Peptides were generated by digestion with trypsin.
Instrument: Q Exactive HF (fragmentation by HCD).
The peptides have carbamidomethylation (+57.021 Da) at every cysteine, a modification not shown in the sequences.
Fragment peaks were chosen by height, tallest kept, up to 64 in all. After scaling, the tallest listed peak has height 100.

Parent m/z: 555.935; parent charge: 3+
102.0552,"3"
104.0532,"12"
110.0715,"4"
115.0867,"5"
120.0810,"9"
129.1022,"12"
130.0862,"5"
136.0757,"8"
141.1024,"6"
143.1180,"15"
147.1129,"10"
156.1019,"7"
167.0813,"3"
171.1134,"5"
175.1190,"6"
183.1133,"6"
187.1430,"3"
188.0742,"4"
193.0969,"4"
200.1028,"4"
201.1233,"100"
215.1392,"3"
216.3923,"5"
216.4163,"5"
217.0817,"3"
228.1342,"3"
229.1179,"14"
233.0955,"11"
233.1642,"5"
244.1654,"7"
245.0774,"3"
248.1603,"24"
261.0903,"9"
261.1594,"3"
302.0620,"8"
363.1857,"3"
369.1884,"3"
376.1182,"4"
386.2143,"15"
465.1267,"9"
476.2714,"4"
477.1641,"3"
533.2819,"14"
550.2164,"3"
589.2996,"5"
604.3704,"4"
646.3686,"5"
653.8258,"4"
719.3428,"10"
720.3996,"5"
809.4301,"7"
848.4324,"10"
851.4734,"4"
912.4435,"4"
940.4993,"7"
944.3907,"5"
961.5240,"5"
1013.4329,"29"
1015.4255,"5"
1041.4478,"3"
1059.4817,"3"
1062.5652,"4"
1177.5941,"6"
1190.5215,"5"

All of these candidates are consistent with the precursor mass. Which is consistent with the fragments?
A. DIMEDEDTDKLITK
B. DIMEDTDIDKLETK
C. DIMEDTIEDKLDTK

C

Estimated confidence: 99%
Peak identities: 102.0552 imm(E) | 104.0532 imm(M) | 129.1022 y1-H2O | 130.0862 y1-NH3 | 147.1129 y1 | 187.1430 internal-TI-CO | 201.1233 a2 | 215.1392 internal-TI | 217.0817 internal-DT | 229.1179 b2 | 233.0955 internal-ME-CO | 245.0774 internal-ED | 248.1603 y2 | 261.0903 internal-ME | 363.1857 y3 | 376.1182 internal-MED | 476.2714 y4 | 477.1641 internal-MEDT | 589.2996 y10++ | 604.3704 y5 | 653.8258 y11++ | 719.3428 y12++ | 848.4324 y7 | 961.5240 y8 | 1062.5652 y9 | 1177.5941 y10 | 1190.5215 b10